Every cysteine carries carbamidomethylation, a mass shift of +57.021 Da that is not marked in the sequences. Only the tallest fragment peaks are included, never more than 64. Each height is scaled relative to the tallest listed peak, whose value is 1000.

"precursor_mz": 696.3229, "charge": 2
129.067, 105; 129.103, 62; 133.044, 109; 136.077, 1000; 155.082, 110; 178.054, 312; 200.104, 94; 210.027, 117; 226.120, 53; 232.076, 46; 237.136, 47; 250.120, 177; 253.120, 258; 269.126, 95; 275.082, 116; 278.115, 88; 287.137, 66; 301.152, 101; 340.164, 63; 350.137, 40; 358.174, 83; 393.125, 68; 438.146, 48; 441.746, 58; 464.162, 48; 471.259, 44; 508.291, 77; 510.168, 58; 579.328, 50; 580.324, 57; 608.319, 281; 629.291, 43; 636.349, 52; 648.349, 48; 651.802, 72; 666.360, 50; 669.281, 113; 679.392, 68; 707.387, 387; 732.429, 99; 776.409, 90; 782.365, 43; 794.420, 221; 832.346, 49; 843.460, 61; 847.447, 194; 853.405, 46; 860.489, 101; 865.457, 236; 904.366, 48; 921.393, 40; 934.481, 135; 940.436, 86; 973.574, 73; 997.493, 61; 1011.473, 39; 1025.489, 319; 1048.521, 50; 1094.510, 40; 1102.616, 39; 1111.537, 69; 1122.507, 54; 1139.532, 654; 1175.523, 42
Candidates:
* AGASAIHVSACNYA, firm
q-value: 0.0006
Precursor neutral mass: 1390.631 Da
Peptide ends: one end was not made by the enzyme
Assignments: {"129.067": "b2", "133.044": "immonium C(cam)", "136.077": "immonium Y", "200.104": "b3", "232.076": "internal AC", "237.136": "internal HV", "250.120": "internal NY-CO", "253.120": "y2", "269.126": "b4-H2O", "275.082": "internal CN", "278.115": "internal NY", "287.137": "b4", "340.164": "b5-H2O", "350.137": "y3-NH3", "358.174": "b5", "438.146": "internal CNY", "471.259": "b6", "510.168": "y4-NH3", "580.324": "a7", "608.319": "b7", "651.802": "b13++", "679.392": "a8", "707.387": "b8", "776.409": "b9-H2O", "794.420": "b9", "847.447": "b10-H2O", "865.457": "b10", "904.366": "y8-NH3", "921.393": "y8", "997.493": "a11", "1025.489": "b11", "1111.537": "a12", "1122.507": "b12-NH3", "1139.532": "b12", "1175.523": "y11-NH3"}

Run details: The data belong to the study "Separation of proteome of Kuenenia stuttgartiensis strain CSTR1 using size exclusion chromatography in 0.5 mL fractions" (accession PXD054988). Source organism: Candidatus Kuenenia stuttgartensis. Recorded for this sample: run type: fraction series; strain: CSTR1; material: cell extract; extract: size exclusion fraction F17 (0.5 mL); fraction: F17. Protease used: trypsin. Instrument and fragmentation method: Orbitrap Fusion, HCD.